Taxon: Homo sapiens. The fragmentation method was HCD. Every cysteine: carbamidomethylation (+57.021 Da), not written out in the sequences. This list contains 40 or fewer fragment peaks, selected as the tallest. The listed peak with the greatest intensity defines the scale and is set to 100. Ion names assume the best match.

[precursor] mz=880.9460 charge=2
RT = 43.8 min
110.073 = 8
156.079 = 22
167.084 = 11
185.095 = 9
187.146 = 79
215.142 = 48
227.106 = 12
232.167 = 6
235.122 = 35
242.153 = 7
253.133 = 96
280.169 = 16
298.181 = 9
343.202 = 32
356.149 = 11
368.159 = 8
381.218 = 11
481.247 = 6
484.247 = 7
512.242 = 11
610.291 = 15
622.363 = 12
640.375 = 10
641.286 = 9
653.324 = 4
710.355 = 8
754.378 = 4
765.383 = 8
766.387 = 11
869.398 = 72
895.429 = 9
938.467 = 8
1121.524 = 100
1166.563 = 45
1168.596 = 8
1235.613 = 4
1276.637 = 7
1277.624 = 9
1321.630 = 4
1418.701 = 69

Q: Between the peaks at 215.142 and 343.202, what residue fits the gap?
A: Here the gap is 128.060, a match for glutamine (Q) with its residue mass of 128.059.

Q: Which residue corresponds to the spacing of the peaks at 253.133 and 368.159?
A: Taking the difference yields 115.026, in agreement with aspartate (D), residue mass 115.027.

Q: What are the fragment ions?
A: 156.08 (y1 +H), 253.13 (y2 +P), 368.16 (y3 +D), 481.25 (y4 +L), 610.29 (y5 +E), 766.39 (y7 +GV), 895.43 (y8 +E), 1121.52 (y10 +PE), 1418.70 (y13 +PSL), 215.14 (b2 +TL), 343.20 (b3 +Q), 640.38 (b6 +PSL), 235.12 (y2-H2O), 622.36 (b6-H2O), 187.15 (a2), 167.08 (internal PS-H2O), 185.10 (internal PS), 227.11 (internal PE), 242.15 (internal LQ), 280.17 (internal PSL-H2O), 298.18 (internal PSL), 356.15 (internal PEE), 512.24 (internal PEEGV), 641.29 (internal PEEGVE), 653.32 (internal PSLPEE), 110.07 (H immonium)

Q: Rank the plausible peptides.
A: TLQPSLPEEGVELDPH (very high, 99%)

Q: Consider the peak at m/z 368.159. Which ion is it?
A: Peak m/z 368.159 -> y3: the last 3 residues (DPH), charge 1+.

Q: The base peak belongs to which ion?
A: Peak m/z 1121.524 -> y10: the last 10 residues (PEEGVELDPH), charge 1+.